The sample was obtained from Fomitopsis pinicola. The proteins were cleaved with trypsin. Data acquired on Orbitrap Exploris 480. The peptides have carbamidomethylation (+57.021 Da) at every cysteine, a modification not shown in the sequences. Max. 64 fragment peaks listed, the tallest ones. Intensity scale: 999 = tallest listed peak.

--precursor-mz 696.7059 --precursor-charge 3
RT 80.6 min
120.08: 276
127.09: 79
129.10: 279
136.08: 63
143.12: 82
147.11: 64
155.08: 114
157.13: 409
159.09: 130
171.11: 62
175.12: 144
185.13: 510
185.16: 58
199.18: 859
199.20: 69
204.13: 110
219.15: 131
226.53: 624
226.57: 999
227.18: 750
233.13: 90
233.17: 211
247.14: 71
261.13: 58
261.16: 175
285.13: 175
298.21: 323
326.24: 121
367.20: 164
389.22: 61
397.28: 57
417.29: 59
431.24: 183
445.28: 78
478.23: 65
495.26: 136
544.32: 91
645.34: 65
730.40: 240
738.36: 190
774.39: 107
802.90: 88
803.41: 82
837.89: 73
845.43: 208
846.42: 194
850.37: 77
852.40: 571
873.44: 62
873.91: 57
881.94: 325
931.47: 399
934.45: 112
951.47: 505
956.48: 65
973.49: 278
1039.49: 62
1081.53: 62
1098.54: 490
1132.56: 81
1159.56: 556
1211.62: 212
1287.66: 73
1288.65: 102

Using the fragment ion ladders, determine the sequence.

The neutral mass calculated from the precursor m/z 696.7059 and charge 3+ is 2087.096 Da.

Series: y; read from: C-terminus; start: water plus a proton (19.018):
y1 175.12: +156.10 = R
y(n) 431.24: +256.12 = a gap consistent with Q + Q
y(n) 544.32: +113.08 = L/I
y(n) 730.40: +186.08 = W
y(n) 845.43: +115.03 = D
y(n) 973.49: +128.06 = Q
y(n) 1159.56: +186.07 = W
y(n) 1287.66: +128.10 = K
From: last y ion; to: whole peptide (MH+); difference: 800.44 = a gap, left open

Reading the b ions from the N-terminus, with a proton (1.007) as the start:
b2 227.18: +226.17 = a gap consistent with L/I + L/I
b3 326.24: +99.06 = V
b4 397.28: +71.04 = A

Between the cleavages of b 397.28 and y 1287.66, by the precursor mass: 404.17 = a gap, left open

These singly charged ions give only part of the sequence: {226.17}VA{404.17}KWQDWL{256.12}R. L is written for L/I.

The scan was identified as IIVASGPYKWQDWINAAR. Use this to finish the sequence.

II weighs 226.168, for the gap of 226.17.
SGPY weighs 404.170, for the gap of 404.17.
NAA weighs 256.117, for the gap of 256.12.
Its calculated mass is 2087.095 Da, and the precursor gives 2087.096.

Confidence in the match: 99%
Fragment ions:
y1 +R	175.12
y4 +NAA	431.24
y5 +I	544.32
y6 +W	730.40
y7 +D	845.43
y8 +Q	973.49
y9 +W	1159.56
y10 +K	1287.66
y12^2+ +PY	774.39
y13^2+ +G	802.90
y14^2+ +S	846.42
y15^2+ +A	881.94
y16^2+ +V	931.47
b2 +II	227.18
b3 +V	326.24
b4 +A	397.28
a2	199.18
internal PYK	389.22
imm Y	136.08
imm W	159.09